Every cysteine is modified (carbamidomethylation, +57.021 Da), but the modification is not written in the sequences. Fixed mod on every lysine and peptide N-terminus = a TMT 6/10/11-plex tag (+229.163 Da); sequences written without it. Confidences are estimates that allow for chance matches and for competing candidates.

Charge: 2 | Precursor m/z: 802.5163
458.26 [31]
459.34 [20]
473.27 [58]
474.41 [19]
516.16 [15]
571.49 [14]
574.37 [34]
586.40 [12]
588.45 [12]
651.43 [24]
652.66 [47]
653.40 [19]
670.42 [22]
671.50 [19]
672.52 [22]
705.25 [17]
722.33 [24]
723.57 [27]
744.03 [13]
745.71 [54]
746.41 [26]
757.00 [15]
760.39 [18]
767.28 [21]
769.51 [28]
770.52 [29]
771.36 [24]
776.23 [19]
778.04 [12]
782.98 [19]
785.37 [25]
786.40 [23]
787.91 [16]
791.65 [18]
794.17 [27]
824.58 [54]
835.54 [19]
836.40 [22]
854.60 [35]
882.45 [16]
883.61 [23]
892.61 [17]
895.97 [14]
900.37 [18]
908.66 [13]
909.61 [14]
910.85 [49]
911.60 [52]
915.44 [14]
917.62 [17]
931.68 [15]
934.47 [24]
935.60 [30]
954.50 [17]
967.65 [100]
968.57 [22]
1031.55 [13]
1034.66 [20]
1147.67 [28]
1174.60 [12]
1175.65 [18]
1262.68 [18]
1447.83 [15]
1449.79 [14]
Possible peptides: {"IDIVVLAFQK": 0.98}
Share of listed intensity explained: 17%
Bonds covered: 6 of 9
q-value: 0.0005
Protein match: T-cell surface glycoprotein CD4 (CD4, P01730)
Location: 197-206
Organism: Homo sapiens
Neutral mass: 1603.018 Da
Stretches of unproven order: I1-D2, F8-K10
Assignments: 458.26 b2, 571.49 b3, 574.37 y8++, 651.43 y3, 670.42 b4, 722.33 y4, 769.51 b5, 835.54 y5, 882.45 b6, 934.47 y6, 935.60 b7-H2O

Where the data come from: Taxonomy: Homo sapiens. Conditions of this sample: strain: OCI-AML3; material: cells. The proteins had been digested by trypsin. Ion dissociation was performed by CID. Fragment masses are of low resolution, good to about 0.5 m/z.